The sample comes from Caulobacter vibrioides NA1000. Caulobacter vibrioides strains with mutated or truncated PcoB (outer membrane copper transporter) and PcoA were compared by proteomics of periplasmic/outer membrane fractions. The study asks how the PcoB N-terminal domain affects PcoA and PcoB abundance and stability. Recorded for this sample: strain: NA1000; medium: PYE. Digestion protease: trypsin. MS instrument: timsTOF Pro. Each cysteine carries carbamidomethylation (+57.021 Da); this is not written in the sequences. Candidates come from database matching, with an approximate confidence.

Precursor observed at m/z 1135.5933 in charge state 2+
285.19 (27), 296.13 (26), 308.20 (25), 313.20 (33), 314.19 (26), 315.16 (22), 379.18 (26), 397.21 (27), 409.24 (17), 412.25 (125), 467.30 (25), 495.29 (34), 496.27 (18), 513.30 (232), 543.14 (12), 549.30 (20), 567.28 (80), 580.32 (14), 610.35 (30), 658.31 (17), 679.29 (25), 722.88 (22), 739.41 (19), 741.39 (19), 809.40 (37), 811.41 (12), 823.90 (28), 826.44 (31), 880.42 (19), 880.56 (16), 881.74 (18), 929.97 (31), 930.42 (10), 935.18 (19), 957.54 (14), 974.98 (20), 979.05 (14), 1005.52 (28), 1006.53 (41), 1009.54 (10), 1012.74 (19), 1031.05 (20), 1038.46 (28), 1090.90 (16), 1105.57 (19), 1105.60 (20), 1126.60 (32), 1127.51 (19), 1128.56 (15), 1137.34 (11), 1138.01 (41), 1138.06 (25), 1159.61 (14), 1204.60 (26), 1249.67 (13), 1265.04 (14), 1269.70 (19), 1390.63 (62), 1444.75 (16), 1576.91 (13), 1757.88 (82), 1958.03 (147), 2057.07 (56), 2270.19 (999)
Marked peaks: y_5 = 567.28; y_7 +LE = 809.40; y_9 +PV = 1005.52; y_14 = 1444.75; y_14++ = 722.88; y_17 +PES = 1757.88; y_18++ +T = 929.97; y_19 +V = 1958.03; y_20 +V = 2057.07; b_4 = 412.25; b_5 +T = 513.30; b_6 +P = 610.35; b_7 +E = 739.41; b_8 +S = 826.44; y_6-NH3 = 679.29; b_5-H2O = 495.29; b_5-NH3 = 496.27; b_11-H2O = 1105.60; a_3 = 285.19; parent-H2O++ = 1126.60; parent = 2270.19
Sequences that fit:
- NVVVTPESPVTAAPVLEGFDTK (90%)
Mods: none
Error: -5.3 ppm
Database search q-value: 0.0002
Protein's organism: Caulobacter vibrioides
Residues whose order the peaks leave open: N1-V2, P9-A13, P14-V15, L16-E17, G18-K22